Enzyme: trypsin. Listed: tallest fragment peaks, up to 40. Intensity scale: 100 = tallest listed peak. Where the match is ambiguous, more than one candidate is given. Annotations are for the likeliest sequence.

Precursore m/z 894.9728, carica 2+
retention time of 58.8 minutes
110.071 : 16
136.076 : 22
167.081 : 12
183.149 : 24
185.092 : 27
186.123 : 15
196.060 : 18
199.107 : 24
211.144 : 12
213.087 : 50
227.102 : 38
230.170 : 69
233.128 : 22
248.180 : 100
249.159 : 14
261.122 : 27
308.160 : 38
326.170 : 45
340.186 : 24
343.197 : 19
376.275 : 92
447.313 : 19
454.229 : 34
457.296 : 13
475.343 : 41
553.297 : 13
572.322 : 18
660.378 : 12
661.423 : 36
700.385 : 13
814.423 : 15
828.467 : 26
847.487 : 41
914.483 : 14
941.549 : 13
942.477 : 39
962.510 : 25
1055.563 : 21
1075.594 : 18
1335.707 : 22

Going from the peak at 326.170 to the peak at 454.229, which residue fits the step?
Observed 128.059, residue mass 128.059, matched to glutamine (Q).

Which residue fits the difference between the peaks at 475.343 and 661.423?
A difference of 186.080 is observed; it matches tryptophan (W), residue mass 186.079.

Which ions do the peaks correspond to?
  376.28 y1
  475.34 y2
  661.42 y3
  847.49 y5
  962.51 y6
  1075.59 y7
  1335.71 y9
  213.09 b2
  326.17 b3
  454.23 b4
  308.16 b3-H2O
  185.09 a2
  183.15 internal-PI-CO
  211.14 internal-PI
  233.13 internal-PY-CO
  261.12 internal-PY
  136.08 imm. Y
  230.17 whole tag

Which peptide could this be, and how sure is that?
{"DPIQPYIDGEWVK[TMT6plex]": "confident"}